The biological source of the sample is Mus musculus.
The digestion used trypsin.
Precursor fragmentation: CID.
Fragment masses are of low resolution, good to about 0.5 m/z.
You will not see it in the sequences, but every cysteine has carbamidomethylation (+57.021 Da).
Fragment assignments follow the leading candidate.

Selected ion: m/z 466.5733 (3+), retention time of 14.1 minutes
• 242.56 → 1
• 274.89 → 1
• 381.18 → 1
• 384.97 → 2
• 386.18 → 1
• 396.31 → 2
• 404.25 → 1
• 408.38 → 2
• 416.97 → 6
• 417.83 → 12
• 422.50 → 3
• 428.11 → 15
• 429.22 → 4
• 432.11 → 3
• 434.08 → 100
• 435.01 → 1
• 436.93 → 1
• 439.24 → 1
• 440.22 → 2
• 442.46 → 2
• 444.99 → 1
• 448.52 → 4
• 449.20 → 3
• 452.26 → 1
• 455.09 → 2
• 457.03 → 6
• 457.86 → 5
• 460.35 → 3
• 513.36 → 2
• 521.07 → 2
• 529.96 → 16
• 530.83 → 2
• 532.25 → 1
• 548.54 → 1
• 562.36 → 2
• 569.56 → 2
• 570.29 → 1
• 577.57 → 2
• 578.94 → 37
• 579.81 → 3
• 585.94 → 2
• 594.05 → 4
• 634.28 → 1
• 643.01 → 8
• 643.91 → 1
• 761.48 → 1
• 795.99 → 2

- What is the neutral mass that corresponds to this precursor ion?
  Result 1396.698 Da; calc: (m/z − 1.00728) × 3.

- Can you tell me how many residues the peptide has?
  Residue count: 12.

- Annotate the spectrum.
  y_10(2+) = 578.94 | y_11(2+) +K = 643.01 | b_11(3+) = 417.83 | y_8-H3PO4(2+) = 422.50 | y_10-H3PO4(2+) = 529.96 | y_11-H3PO4(2+) = 594.05 | b_8-H3PO4(2+) = 449.20 | b_11-H3PO4(2+) = 577.57 | p-H3PO4(3+) = 434.08

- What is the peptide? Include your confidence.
  LKSKES[Phospho]LQEAGK
Confidence in the match: 0.85
Also possible: LKS[Phospho]KESLQEAGK (0.15)
Too few site-determining ions to place the modification firmly.

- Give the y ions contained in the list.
  y10 and y11.